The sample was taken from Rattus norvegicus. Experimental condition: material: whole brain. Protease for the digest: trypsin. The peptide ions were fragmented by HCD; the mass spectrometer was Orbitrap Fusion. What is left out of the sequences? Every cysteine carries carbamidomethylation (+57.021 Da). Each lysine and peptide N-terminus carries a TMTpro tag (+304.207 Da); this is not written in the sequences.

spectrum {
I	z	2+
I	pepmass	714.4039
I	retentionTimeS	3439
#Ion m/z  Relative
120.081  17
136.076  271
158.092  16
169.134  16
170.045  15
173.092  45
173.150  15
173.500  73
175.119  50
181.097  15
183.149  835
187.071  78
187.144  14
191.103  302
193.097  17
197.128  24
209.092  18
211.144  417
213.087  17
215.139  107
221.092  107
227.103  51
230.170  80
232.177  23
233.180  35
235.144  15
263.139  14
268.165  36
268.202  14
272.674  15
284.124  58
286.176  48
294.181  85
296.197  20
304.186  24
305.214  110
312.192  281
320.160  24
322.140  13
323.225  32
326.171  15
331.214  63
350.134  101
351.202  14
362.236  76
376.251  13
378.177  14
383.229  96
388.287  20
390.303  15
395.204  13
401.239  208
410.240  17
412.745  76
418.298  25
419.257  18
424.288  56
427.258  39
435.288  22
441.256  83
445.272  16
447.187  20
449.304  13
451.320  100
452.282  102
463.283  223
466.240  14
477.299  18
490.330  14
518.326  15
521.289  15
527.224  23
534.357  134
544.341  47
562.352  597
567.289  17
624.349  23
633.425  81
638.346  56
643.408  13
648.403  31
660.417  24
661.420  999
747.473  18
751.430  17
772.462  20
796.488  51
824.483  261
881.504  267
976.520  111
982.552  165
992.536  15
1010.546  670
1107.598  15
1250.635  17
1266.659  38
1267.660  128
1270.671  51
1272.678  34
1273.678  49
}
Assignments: 175.119: y1 +R; 395.204: y3 +YG; 466.240: y4 +A; 567.289: y5 +T; 976.520: y9; 452.282: b1 +F; 648.403: b3 +PV; 747.473: b4 +V; 158.092: y1-NH3; 378.177: y3-NH3; 424.288: a1; 120.081: Imm-F; 136.076: Imm-Y; 305.214: intact tag
Match: FPVVNTAYGR, fairly confident, 90%
Modified residues: only the fixed ones; Molecular formula: C60[13C]7H103N15[15N]2O17; Calculated mass: 1426.7893 Da; Bond coverage: 7 of 9; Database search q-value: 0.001; Protein match: Neuroligin-2 (Nlgn2, Q62888); Position in protein: 41-50; Order not fixed by the main ion series: P2-V3, Y8-G9